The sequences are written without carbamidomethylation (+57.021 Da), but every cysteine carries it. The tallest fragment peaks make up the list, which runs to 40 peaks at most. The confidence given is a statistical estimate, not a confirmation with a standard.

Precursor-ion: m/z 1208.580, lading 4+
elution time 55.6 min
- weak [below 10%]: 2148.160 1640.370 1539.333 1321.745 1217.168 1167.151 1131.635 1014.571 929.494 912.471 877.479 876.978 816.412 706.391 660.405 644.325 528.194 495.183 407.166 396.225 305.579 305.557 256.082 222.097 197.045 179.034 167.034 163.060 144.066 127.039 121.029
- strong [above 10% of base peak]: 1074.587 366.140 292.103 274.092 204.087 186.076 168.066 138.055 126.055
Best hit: no reliable match

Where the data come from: The sample derives from Mus musculus. Experimental condition: treatment: pulsed SILAC heavy lysine diet. For digestion, trypsin was used. Which fragmentation method? HCD.